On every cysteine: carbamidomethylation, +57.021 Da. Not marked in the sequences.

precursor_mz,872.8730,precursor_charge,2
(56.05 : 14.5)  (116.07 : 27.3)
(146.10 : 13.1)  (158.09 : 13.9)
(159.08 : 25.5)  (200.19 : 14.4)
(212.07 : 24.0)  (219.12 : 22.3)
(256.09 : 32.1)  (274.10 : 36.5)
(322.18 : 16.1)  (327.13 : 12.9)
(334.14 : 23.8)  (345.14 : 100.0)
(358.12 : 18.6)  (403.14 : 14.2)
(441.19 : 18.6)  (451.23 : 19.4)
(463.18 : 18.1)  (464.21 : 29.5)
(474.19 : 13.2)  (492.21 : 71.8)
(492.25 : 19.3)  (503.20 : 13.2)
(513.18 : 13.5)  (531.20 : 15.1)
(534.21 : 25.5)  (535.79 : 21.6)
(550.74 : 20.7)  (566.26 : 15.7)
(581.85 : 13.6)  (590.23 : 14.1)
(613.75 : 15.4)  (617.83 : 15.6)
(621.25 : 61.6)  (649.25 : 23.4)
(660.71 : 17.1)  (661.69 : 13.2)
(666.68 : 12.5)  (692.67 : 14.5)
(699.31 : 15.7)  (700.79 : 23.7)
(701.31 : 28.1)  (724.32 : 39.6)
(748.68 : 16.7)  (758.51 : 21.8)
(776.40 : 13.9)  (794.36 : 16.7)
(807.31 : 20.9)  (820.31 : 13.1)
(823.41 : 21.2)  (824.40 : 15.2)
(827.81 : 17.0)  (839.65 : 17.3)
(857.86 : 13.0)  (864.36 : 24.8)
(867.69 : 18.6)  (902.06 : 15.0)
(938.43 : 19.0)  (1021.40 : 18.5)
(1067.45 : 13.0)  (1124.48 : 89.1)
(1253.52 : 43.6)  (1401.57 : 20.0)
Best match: ASDAFEGEDVSAN[Deamidated]EFR (0.99)
Modifications: deamidation on N13 | Precursor mass error: +5.2 ppm | Matched intensity: 54% | From protein: Poly(3-hydroxyalkanoate) polymerase subunit PhaE (phaE, I3R9Z3) | Location: 78-93 | Neutral mass: 1743.731 Da | Order not fixed by the main ion series: A1-S2, S11-A12, F15-R16
Annotation: b2 (159.08) | b3-H2O (256.09) | b3 (274.10) | y2 (322.18) | b4-H2O (327.13) | internal DAF (334.14) | b4 (345.14) | internal SAN[Deamidated]E (403.14) | y3 (451.23) | internal DAFE (463.18) | a5 (464.21) | b5-H2O (474.19) | b5 (492.21) | y4 (566.26) | b6 (621.25) | y12²⁺ (700.79) | y6 (724.32) | b8 (807.31) | y7 (823.41) | parent-NH3²⁺ (864.36) | y8 (938.43) | b10 (1021.40) | y9 (1067.45) | y10 (1124.48) | y11 (1253.52)

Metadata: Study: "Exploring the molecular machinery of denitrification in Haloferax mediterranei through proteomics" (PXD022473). The sample was prepared from Haloferax mediterranei ATCC 33500. The proteins were cleaved with trypsin. The fragmentation method was CID.